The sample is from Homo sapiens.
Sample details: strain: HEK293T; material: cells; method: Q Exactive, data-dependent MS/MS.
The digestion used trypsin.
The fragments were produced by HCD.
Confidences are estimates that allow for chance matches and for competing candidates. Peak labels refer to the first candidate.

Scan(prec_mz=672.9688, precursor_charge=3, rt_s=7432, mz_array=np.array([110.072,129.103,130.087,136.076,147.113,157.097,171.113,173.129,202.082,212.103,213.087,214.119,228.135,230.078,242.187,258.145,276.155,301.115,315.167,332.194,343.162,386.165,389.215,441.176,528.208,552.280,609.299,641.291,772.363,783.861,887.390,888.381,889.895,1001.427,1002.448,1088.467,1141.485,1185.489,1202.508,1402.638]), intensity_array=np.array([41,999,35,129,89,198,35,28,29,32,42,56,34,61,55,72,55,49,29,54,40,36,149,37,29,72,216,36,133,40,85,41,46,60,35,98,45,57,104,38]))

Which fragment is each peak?
147.11 is y1 +K | 332.19 is y3 +GQ | 389.22 is y4 +G | 552.28 is y5 +Y | 609.30 is y6 +G | 772.36 is y7 +Y | 887.39 is y8 +D | 1001.43 is y9 +N | 1088.47 is y10 +S | 1202.51 is y11 +N | 157.10 is b1 +[Carbamyl]-I | 214.12 is b2 +G | 386.17 is b4 +GD | 130.09 is y1-17 | 258.15 is y2-17 | 315.17 is y3-17 | 1185.49 is y11-17 | 129.10 is a1 | 202.08 is internal NS | 228.14 is internal LN | 230.08 is internal ND | 301.12 is internal GGDA | 441.18 is internal YGYG | 136.08 is imm Y

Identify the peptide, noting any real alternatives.
[Carbamyl]-IGGDAGTSLNSNDYGYGGQK - 99%

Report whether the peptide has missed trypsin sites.
None present.